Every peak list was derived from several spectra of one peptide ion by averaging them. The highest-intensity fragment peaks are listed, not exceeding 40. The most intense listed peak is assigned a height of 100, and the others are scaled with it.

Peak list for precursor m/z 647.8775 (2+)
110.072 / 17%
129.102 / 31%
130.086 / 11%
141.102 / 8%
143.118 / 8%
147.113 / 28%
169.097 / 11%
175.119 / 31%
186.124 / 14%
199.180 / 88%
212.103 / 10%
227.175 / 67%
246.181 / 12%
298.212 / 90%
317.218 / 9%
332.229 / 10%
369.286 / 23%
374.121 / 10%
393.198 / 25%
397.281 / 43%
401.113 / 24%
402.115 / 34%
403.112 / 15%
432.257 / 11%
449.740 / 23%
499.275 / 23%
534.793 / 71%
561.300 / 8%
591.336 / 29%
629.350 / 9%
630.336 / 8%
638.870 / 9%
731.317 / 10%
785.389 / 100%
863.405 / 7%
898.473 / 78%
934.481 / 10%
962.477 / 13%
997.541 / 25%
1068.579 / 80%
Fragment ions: 110.072 imm. H; 175.119 y1+; 199.180 a2+; 227.175 b2+; 298.212 b3+; 369.286 a4+; 393.198 y6++; 397.281 b4+; 432.257 y3+; 449.740 y7++; 499.275 y8++; 534.793 y9++; 561.300 y4+; 591.336 y10++; 638.870 precursor-H2O++; 785.389 y6+; 898.473 y7+; 997.541 y8+; 1068.579 y9+
First choice: IIAVIHSEKER
Estimated probability: 0.99
Share of listed intensity explained: 74%
Protein match: Exoribonuclease 2 (rnb, P30850)
Stretches of unproven order: H6-S7, K9-E10

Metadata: The sample is from Escherichia coli. Fragmentation | HCD.